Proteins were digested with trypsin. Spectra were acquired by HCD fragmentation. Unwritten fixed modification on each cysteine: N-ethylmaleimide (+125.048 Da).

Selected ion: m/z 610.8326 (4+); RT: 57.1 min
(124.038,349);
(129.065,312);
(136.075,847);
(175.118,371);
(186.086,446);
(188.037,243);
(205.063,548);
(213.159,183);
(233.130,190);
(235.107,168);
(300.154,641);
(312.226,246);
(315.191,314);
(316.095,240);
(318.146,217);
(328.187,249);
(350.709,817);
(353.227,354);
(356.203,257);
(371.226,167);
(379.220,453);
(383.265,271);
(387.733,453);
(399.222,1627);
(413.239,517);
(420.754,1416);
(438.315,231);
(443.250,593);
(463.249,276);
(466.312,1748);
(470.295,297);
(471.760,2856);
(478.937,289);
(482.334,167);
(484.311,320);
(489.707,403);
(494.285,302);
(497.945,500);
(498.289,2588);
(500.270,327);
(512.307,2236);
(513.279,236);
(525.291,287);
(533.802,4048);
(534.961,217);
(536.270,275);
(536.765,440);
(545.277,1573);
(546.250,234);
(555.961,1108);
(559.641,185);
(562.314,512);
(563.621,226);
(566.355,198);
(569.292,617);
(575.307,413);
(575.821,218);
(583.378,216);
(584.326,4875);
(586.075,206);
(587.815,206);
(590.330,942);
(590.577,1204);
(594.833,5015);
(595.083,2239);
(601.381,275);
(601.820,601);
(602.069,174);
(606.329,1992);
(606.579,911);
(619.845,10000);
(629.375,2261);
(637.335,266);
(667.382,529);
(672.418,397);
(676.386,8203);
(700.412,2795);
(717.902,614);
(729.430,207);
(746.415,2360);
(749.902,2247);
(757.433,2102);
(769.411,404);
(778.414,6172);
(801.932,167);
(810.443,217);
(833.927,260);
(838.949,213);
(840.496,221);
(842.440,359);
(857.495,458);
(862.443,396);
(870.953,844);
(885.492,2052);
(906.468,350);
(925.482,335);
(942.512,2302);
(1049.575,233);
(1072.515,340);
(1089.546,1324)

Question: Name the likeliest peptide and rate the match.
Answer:
  RPVIYAGQGM[Oxidation]LATPEGPELLRR [confident]

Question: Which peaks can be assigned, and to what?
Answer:
175.118 y1
840.496 y7
420.754 y7 2+
533.802 y9 2+
356.203 y9 3+
584.326 y10 2+
619.845 y11 2+
676.386 y12 2+
749.902 y13 2+
500.270 y13 3+
778.414 y14 2+
842.440 y15 2+
870.953 y16 2+
906.468 y17 2+
353.227 b3
466.312 b4
629.375 b5
315.191 b5 2+
700.412 b6
350.709 b6 2+
757.433 b7
379.220 b7 2+
885.492 b8
443.250 b8 2+
942.512 b9
471.760 b9 2+
1089.546 b10
545.277 b10 2+
601.820 b11 2+
637.335 b12 2+
1049.575 y9-NH3
525.291 y9-NH3 2+
667.382 y12-H2O 2+
717.902 y13-CH4SO 2+
746.415 y14-CH4SO 2+
769.411 y14-H2O 2+
810.443 y15-CH4SO 2+
833.927 y15-NH3 2+
838.949 y16-CH4SO 2+
862.443 y16-NH3 2+
925.482 b9-NH3
463.249 b9-NH3 2+
1072.515 b10-NH3
536.270 b10-H2O 2+
536.765 b10-NH3 2+
438.315 a4
601.381 a5
672.418 a6
857.495 a8
594.833 p-CH4SO 4+
606.329 p-H2O 4+
606.579 p-NH3 4+
129.065 int AG
186.086 int GQ
205.063 int GM[Oxidation]
213.159 int VI
235.107 int YA
318.146 int GM[Oxidation]L
136.075 Imm-Y
595.083 p-CH4SO 4+ 13C

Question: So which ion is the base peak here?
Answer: Ion y11 2+ is the peak at m/z 619.845: the last 11 residues (ATPEGPELLRR), charge 2+.

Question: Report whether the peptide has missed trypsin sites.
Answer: 1, after R21.

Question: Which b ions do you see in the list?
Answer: b3, b4, b5, b6, b7, b8, b9, b10, b11 and b12.